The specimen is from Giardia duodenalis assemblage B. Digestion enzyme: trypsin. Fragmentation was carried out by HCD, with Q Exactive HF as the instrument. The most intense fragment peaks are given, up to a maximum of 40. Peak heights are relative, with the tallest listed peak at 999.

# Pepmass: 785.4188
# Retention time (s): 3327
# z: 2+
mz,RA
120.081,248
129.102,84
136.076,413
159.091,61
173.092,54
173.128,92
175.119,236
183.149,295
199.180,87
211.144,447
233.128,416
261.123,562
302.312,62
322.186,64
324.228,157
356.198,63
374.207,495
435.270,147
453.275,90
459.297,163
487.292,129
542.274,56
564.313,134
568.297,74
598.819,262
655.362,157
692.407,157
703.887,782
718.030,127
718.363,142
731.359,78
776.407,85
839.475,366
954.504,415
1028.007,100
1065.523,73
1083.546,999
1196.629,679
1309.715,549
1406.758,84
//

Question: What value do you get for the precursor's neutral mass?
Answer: Multiplying (m/z − 1.00728) by 2 gives a neutral mass of 1568.823 Da.

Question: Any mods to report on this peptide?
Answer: No, nothing to report.

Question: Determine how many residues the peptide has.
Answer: Number of residues: 12.

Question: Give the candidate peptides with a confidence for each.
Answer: YPLIEDFKELFR [99%]

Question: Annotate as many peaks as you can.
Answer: immonium F 120.081 | immonium Y 136.076 | y1 175.119 | int. PL-CO 183.149 | int. PL 211.144 | a2 233.128 | b2 261.123 | y2 322.186 | int. PLI 324.228 | b3-H2O 356.198 | b3 374.207 | y3 435.270 | a4 459.297 | b4 487.292 | y8^2 542.274 | y4 564.313 | int. PLIED 568.297 | y9^2 598.819 | y10^2 655.362 | y5 692.407 | y11^2 703.887 | b6 731.359 | parent-H2O^2 776.407 | y6 839.475 | y7 954.504 | y8 1083.546 | y9 1196.629 | y10 1309.715 | y11 1406.758

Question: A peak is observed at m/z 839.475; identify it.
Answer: It is y6 at m/z 839.475: the last 6 residues (FKELFR), charge 1+.